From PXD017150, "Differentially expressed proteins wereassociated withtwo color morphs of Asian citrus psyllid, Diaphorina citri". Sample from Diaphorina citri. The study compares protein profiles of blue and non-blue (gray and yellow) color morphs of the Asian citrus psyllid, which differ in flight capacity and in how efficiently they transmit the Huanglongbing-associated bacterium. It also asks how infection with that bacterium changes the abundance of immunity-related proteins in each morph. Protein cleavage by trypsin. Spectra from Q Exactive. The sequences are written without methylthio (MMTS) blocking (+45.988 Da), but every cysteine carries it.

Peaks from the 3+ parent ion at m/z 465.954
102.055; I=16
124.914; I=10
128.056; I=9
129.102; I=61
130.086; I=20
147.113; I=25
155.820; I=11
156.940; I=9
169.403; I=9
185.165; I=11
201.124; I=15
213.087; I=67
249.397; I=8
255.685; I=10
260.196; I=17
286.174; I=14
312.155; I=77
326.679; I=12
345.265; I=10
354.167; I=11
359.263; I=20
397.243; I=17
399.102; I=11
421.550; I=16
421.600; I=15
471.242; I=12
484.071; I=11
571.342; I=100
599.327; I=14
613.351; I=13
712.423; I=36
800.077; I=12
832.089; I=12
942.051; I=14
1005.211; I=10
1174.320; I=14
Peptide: LKELEVIPDVIK
Probability: 99%
PTMs: none
Theoretical neutral mass: 1394.8385 Da
Intensity explained: 55%
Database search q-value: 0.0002
Protein match: Uncharacterized protein LOC103511519 (LOC103511519, A0A1S3D4U3)
Organism: Diaphorina citri
Precursor neutral mass: 1394.840 Da
Stretches of unproven order: L1-E5, P8-D9
Fragment annotation: Imm-E = 102.06, y1-H2O = 129.10, y1-NH3 = 130.09, y1 = 147.11, y2 = 260.20, y5++ = 286.17, internal PDV = 312.16, y3 = 359.26, internal ELEV = 471.24, y5 = 571.34, b5 = 613.35, b6 = 712.42